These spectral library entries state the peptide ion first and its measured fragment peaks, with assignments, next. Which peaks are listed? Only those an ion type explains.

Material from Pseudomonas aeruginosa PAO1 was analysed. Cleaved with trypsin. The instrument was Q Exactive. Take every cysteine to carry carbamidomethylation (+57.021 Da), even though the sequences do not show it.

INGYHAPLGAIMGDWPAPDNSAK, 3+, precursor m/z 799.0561
-----
631.302(100%) "y6"
994.508(78%) "b10"
1107.591(46%) "b11"
1410.682(41%) "b14"
656.313(38%) "b6"
702.339(27%) "y7"
985.467(24%) "y9"
1157.519(22%) "y11"
400.199(20%) "y8^2+"
304.095(19%) "internal MGD"
419.225(13%) "y4"
782.358(13%) "y8-NH3"
1288.555(12%) "y12"
923.472(11%) "b9"
169.096(11%) "internal AP"
497.760(10%) "b10^2+"
1239.624(8%) "b12 isotope"
327.128(8%) "internal PDN"
628.313(8%) "a6"
866.442(7%) "b8"
1100.495(7%) "y10"
585.274(7%) "b5"
966.510(7%) "a10"
781.379(7%) "y8-H2O"
1238.626(6%) "b12"
-----
P(correct): 0.99

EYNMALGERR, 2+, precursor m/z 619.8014
-----
610.796(100%) "precursor-H2O^2+"
555.280(52%) "y9^2+"
175.119(51%) "y1"
331.220(46%) "y2"
265.118(43%) "a2"
500.259(34%) "y4-NH3"
684.379(34%) "y6-NH3"
613.343(28%) "y5-NH3"
389.146(27%) "b3-H2O"
407.156(27%) "b3"
929.461(19%) "y8-NH3"
473.747(18%) "y8^2+"
293.112(17%) "b2"
815.422(15%) "y7-NH3"
701.404(15%) "y6"
112.087(12%) "R-NH3 immonium"
517.285(12%) "y4"
520.187(11%) "b4-H2O"
1064.487(11%) "b9"
275.102(11%) "b2-H2O"
416.727(10%) "y7^2+"
630.366(10%) "y5"
136.075(9%) "Y immonium"
102.055(9%) "a1"
591.224(8%) "b5-H2O"
87.056(7%) "N immonium"
946.486(7%) "y8"
278.113(6%) "internal YN"
832.446(6%) "y7"
609.233(6%) "b5"
465.233(6%) "y8-NH3^2+"
317.127(6%) "internal NMA"
313.209(5%) "y2-H2O"
538.198(5%) "b4"
86.097(3%) "L/I immonium"
246.090(3%) "internal NM"
314.193(3%) "y2-NH3"
592.209(3%) "b5-NH3"
351.207(2%) "y6^2+"
908.376(2%) "b8"
218.097(2%) "internal NM-CO"
-----
P(correct): 0.99

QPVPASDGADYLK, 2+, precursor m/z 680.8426
-----
671.835(100%) "precursor-H2O^2+"
518.751(74%) "y10^2+"
1036.494(73%) "y10"
868.406(58%) "y8"
939.438(31%) "y9"
920.407(28%) "b10-H2O"
129.102(27%) "y1-H2O"
147.113(26%) "y1"
260.197(23%) "y2"
136.076(22%) "Y immonium"
208.108(21%) "b2-H2O"
169.097(20%) "internal PA"
308.161(18%) "b3-NH3"
666.340(18%) "y6"
325.186(18%) "b3"
1083.471(14%) "b11-H2O"
1196.546(14%) "b12-H2O"
423.260(9%) "y3"
141.103(9%) "internal PA-CO"
781.378(8%) "y7"
130.086(7%) "y1-NH3"
1135.564(7%) "y11"
209.091(7%) "b2-NH3"
307.175(6%) "b3-H2O"
1101.477(6%) "b11"
405.211(5%) "b4-NH3"
1018.481(5%) "y10-H2O"
-----
P(correct): 0.99